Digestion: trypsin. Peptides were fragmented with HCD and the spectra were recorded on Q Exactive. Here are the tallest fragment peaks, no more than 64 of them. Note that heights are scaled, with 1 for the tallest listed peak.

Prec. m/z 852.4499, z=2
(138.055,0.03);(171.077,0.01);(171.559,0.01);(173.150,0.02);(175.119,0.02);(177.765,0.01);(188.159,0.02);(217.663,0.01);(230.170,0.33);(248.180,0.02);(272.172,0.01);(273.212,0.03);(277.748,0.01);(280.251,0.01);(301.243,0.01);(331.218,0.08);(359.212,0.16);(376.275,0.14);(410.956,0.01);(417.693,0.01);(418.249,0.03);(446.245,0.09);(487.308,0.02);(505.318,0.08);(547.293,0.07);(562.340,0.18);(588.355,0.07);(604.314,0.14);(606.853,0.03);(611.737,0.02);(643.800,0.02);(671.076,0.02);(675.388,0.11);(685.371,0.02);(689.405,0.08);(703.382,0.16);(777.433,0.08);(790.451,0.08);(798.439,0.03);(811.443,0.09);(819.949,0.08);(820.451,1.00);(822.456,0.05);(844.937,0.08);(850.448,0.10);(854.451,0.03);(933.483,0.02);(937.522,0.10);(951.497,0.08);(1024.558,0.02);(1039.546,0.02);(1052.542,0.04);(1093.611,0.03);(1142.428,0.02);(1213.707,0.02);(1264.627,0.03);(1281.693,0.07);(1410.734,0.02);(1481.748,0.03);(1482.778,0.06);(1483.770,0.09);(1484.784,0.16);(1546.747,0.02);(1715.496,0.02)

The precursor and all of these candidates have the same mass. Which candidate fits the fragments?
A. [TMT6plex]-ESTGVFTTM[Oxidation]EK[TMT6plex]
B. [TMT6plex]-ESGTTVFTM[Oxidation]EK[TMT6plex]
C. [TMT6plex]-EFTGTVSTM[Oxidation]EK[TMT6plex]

A
The b and y ions that match come to 11 for A, 7 for B and 5 for C.

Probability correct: 99%
Explained peaks: y1 (376.28), y2 (505.32), y5 (854.45), b1 (359.21), b2 (446.25), b3 (547.29), b4 (604.31), b5 (703.38), b6 (850.45), b7 (951.50), b8 (1052.54), y2-H2O (487.31), y3-CH4SO (588.36), y4-CH4SO (689.41), y5-CH4SO (790.45), y6-CH4SO (937.52), y8-CH4SO (1093.61), y10-CH4SO (1281.69), b5-H2O (685.37), b7-H2O (933.48), b10-CH4SO (1264.63), a1 (331.22), a2 (418.25), a5 (675.39), a6 (822.46), p-CH4SO²⁺ (820.45), tag ion (230.17)